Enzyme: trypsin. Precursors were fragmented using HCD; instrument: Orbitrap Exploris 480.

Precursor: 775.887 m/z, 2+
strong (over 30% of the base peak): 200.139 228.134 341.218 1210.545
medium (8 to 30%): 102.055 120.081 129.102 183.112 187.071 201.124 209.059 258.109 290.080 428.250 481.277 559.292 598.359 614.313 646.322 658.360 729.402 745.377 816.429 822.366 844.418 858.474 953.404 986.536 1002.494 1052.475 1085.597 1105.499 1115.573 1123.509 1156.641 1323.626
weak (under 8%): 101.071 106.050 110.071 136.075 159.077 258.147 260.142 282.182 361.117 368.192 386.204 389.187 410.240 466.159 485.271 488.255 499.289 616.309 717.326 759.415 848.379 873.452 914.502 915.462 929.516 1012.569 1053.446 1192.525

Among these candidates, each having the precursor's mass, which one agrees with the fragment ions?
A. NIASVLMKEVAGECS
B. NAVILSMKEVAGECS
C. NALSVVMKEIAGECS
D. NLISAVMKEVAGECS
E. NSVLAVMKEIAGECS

(D)

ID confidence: 0.90
Annotation: 102.055: imm. E, 106.050: y1, 159.077: SA internal, 183.112: IS-H2O internal, 187.071: GE internal, 200.139: a2, 201.124: IS internal, 209.059: y2, 228.134: b2, 258.109: AGE internal, 258.147: KE internal, 260.142: MK internal, 290.080: GEC internal, 341.218: b3, 361.117: AGEC internal, 389.187: MKE internal, 410.240: b4-H2O, 428.250: b4, 466.159: y5, 481.277: b5-H2O, 488.255: VMKE internal, 499.289: b5, 598.359: b6, 729.402: b7, 822.366: y8, 953.404: y9, 986.536: b9, 1052.475: y10, 1085.597: b10, 1105.499: y11-H2O, 1123.509: y11, 1156.641: b11, 1192.525: y12-H2O, 1210.545: y12, 1323.626: y13